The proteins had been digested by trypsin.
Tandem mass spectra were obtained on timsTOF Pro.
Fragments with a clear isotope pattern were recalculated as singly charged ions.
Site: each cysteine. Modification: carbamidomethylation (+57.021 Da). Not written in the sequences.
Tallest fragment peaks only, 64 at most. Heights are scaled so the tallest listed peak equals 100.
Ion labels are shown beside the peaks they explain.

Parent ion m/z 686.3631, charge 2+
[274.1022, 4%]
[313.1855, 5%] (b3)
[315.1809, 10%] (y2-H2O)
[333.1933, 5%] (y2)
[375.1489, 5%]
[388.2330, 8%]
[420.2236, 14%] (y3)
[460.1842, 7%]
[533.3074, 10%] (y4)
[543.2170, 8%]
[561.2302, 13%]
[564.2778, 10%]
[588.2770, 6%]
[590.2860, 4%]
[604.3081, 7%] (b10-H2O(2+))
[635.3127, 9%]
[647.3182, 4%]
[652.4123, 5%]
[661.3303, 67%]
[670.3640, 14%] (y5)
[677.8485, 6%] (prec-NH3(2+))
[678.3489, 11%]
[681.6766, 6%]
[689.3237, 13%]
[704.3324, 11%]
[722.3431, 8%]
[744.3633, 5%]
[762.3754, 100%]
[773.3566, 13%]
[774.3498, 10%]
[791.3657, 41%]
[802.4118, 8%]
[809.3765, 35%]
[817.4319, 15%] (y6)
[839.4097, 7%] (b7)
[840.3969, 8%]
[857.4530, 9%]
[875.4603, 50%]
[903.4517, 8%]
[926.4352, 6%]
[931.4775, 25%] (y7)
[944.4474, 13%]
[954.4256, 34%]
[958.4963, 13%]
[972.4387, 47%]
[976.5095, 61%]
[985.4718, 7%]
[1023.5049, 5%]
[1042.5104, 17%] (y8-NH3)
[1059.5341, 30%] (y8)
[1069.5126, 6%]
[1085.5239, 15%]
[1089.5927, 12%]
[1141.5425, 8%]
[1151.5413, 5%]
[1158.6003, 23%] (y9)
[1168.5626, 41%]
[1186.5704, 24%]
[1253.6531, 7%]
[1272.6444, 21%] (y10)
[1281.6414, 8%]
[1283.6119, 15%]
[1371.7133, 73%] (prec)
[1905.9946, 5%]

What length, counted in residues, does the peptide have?
11 amino acid residues.

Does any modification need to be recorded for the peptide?
No, none.

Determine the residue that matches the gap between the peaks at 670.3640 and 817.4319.
The match is phenylalanine (F): gap 147.0679, residue mass 147.0684.

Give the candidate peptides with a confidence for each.
VNVQNFHISWK, secure

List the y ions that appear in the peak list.
y2, y3, y4, y5, y6, y7, y8, y9 and y10.